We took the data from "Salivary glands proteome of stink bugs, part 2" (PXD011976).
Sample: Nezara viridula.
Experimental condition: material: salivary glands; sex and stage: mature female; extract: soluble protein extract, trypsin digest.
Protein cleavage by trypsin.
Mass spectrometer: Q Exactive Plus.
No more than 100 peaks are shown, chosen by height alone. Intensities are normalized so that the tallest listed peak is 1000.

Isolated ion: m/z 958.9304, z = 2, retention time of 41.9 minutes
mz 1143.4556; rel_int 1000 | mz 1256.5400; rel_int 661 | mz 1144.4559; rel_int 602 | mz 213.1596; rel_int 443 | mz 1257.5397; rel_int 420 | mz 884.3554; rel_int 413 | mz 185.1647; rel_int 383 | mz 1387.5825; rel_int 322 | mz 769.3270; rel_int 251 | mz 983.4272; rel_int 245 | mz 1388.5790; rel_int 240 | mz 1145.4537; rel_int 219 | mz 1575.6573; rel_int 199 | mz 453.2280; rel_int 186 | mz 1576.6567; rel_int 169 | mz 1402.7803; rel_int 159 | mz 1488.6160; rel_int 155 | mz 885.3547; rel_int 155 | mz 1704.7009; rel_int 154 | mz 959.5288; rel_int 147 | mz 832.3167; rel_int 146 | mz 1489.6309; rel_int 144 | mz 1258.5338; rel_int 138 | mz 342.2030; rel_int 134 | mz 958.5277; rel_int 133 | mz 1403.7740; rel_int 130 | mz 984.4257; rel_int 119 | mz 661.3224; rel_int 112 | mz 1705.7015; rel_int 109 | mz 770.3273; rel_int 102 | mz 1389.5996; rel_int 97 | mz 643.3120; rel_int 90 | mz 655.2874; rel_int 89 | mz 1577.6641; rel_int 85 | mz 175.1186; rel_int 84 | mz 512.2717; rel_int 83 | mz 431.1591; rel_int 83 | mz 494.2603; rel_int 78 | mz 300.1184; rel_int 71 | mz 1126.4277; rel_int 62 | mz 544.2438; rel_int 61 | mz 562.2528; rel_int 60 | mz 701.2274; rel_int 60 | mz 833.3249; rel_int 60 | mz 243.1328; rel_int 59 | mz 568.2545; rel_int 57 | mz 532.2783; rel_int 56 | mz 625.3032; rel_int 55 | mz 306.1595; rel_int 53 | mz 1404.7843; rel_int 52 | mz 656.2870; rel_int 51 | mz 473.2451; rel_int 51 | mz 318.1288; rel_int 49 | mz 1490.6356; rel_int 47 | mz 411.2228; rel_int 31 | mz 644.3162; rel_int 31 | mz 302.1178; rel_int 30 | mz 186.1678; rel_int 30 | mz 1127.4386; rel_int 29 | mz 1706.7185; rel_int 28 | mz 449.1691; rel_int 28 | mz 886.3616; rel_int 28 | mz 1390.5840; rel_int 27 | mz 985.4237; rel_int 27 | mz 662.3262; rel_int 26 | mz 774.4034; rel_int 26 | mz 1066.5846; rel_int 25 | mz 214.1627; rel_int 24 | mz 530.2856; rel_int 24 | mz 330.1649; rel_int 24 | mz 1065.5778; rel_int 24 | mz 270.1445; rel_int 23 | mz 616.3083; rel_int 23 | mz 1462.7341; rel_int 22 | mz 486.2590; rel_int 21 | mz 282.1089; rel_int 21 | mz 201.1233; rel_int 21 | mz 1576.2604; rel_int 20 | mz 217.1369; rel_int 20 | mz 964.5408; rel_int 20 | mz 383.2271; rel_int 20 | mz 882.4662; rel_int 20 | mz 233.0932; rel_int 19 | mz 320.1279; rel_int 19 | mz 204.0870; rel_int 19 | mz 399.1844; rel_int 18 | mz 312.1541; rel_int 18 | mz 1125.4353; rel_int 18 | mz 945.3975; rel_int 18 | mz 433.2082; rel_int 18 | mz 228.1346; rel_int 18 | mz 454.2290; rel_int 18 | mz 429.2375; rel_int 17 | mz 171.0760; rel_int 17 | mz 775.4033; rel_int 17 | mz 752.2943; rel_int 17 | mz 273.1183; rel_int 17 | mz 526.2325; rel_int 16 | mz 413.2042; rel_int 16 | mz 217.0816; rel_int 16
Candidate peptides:
  VLESTMIC[Carbamidomethyl]VDNSDFMR: confident
Molecular formula: C79H129N21O28S3 | Mass error: -0.8 ppm | Cleavages seen: 14 of 15 | Species: Nezara viridula | Measured neutral mass: 1915.846 Da
Peak identities: 175.1186: y1+, 185.1647: a2+, 186.1678: a2+ isotope, 213.1596: b2+, 214.1627: b2+ isotope, 217.0816: int ES, 233.0932: int TM, 243.1328: int LE, 300.1184: int EST-H2O, 302.1178: int STM-H2O, 306.1595: y2+, 312.1541: int LES-H2O, 318.1288: int EST, 320.1279: int STM, 330.1649: int LES, 342.2030: b3+, 411.2228: b4-H2O+, 429.2375: b4+, 433.2082: int STMI, 449.1691: int ESTM, 453.2280: y3+, 454.2290: y3+ isotope, 512.2717: b5-H2O+, 530.2856: b5+, 568.2545: y4+, 643.3120: b6-H2O+, 644.3162: b6-H2O+ isotope, 655.2874: y5+, 656.2870: y5+ isotope, 661.3224: b6+, 662.3262: b6+ isotope, 769.3270: y6+, 770.3273: y6+ isotope, 774.4034: b7+, 775.4033: b7+ isotope, 884.3554: y7+, 885.3547: y7+ isotope, 886.3616: y7+ 2nd isotope, 983.4272: y8+, 984.4257: y8+ isotope, 985.4237: y8+ 2nd isotope, 1125.4353: y9-H2O+, 1126.4277: y9-NH3+, 1127.4386: y9-NH3+ isotope, 1143.4556: y9+, 1144.4559: y9+ isotope, 1145.4537: y9+ 2nd isotope, 1256.5400: y10+, 1257.5397: y10+ isotope, 1258.5338: y10+ 2nd isotope, 1387.5825: y11+, 1388.5790: y11+ isotope, 1488.6160: y12+, 1489.6309: y12+ isotope, 1490.6356: y12+ 2nd isotope, 1575.6573: y13+, 1576.6567: y13+ isotope, 1577.6641: y13+ 2nd isotope, 1704.7009: y14+, 1705.7015: y14+ isotope, 1706.7185: y14+ 2nd isotope